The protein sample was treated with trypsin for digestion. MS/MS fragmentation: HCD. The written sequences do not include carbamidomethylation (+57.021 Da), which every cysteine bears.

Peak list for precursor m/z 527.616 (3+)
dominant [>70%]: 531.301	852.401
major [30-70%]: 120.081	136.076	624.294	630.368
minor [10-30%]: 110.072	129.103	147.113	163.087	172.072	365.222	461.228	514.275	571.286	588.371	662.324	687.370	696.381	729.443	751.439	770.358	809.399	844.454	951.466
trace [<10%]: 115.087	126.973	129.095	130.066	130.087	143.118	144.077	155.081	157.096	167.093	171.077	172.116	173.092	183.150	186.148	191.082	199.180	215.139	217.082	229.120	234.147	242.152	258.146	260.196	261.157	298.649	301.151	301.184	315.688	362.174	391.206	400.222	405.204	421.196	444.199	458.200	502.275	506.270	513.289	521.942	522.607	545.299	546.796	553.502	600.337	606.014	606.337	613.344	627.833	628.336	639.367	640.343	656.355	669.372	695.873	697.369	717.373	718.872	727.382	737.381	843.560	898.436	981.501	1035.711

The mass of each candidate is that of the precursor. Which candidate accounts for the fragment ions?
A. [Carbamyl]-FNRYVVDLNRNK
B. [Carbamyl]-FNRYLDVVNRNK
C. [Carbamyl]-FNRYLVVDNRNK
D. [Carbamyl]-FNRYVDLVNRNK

Choice B ([Carbamyl]-FNRYLDVVNRNK). Ion matches (b and y): 7 for A, 15 for B, 9 for C and 10 for D.

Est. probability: 0.99
Marked peaks: 120.081: immonium F, 129.103: y1-H2O+, 130.087: y1-NH3+, 136.076: immonium Y, 147.113: y1+, 163.087: a1+, 191.082: b1+, 229.120: int. LD, 261.157: y2+, 315.688: y5++, 365.222: y6++, 444.199: b3-NH3+, 461.228: b3+, 513.289: y4-H2O+, 514.275: y4-NH3+, 521.942: prec-NH3+++, 531.301: y4+, 613.344: y5-NH3+, 624.294: b4+, 630.368: y5+, 687.370: y11-NH3++, 695.873: y11++, 729.443: y6+, 737.381: b5+, 844.454: y7+, 852.401: b6+, 951.466: b7+